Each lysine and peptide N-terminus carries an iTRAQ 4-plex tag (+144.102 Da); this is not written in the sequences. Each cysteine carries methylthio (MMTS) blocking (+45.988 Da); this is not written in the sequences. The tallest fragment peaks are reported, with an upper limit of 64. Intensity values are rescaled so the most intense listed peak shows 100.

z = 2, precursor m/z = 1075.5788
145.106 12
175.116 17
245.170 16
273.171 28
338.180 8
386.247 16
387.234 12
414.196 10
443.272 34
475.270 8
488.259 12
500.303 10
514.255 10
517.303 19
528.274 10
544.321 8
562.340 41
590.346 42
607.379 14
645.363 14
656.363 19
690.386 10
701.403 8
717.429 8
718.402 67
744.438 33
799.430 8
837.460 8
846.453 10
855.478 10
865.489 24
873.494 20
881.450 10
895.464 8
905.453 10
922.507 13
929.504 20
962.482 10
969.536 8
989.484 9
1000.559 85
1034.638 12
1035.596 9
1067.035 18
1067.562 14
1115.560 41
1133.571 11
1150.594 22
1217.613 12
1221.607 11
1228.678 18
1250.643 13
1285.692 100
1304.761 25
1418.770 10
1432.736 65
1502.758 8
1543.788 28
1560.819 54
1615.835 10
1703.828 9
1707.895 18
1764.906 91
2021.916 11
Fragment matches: 175.12: y1, 517.30: y4, 645.36: y5, 744.44: y6, 929.50: y8, 1000.56: y9, 1115.56: y10, 1228.68: y11, 1285.69: y12, 1432.74: y13, 1560.82: y14, 1707.90: y15, 1764.91: y16, 273.17: b1, 386.25: b2, 443.27: b3, 590.35: b4, 718.40: b5, 922.51: b7, 1150.59: b9, 855.48: y7-NH3, 1543.79: y14-NH3, 905.45: b7-NH3, 1133.57: b9-NH3, 1615.84: b14-H2O, 245.17: a1
Call: QLGFQFGLDAGQVQQLTR, very high
Modifications: only the fixed ones | Error: +1.3 ppm | Backbone bonds with an ion: 14 of 17 | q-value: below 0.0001 | Organism: Acidithiobacillus ferrooxidans | Order not shown by the fragments: G11-Q12, Q15-T17

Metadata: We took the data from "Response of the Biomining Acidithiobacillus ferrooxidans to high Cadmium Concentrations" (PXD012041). Taxonomy: Acidithiobacillus ferrooxidans ATCC 53993. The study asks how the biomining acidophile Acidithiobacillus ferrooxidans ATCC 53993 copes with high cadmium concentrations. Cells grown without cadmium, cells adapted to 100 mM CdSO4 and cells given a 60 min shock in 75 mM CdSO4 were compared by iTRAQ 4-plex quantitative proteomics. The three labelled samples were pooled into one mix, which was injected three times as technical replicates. Conditions of this sample: strain: ATCC 53993; material: cells; itraq mix: control (114), adapted to 100 mM CdSO4 (115), 60 min shock in 75 mM CdSO4 (116). Proteins were proteolysed with trypsin. Mass spectrometer: TripleTOF 5600.